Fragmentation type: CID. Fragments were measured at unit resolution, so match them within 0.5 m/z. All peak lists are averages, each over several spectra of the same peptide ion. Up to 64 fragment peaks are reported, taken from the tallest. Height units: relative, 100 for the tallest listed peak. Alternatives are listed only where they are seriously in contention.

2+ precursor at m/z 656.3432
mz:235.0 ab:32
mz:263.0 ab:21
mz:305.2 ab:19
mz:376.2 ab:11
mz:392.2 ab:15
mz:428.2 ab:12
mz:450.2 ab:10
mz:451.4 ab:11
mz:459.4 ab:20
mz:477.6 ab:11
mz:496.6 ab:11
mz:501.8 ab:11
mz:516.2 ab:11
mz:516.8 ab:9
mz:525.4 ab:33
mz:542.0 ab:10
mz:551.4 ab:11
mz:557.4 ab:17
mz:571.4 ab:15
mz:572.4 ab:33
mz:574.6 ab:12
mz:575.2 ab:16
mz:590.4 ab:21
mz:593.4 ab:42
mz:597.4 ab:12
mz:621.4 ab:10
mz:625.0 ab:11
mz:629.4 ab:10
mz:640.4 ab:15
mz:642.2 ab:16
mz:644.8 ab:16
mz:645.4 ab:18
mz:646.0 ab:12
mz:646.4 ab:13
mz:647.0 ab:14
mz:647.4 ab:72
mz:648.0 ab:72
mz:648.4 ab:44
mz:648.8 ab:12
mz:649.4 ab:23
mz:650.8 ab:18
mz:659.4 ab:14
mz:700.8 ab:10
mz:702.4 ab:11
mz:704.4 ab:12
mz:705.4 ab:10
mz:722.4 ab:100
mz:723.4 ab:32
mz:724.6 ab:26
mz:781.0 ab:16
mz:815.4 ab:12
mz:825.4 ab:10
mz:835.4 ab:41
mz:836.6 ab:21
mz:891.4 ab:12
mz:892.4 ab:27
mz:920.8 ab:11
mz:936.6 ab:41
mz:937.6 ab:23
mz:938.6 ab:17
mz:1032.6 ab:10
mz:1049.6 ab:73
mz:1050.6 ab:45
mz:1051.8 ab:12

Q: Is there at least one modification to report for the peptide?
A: The answer is no.

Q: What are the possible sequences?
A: YVLTLENSSGTK (99%)

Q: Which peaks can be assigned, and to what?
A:
722.4: y7
1049.6: y10
647.4: precursor-H2O^2
1050.6: y10 13C
593.4: y6
835.4: y8
936.6: y9
525.4: y10^2
572.4: b5-H2O
723.4: y7 13C
937.6: y9 13C
836.6: y8 13C
590.4: b5
459.4: b4-H2O
305.2: y3
392.2: y4
704.4: y7-H2O
815.4: b7-H2O
376.2: b3
1032.6: y10-NH3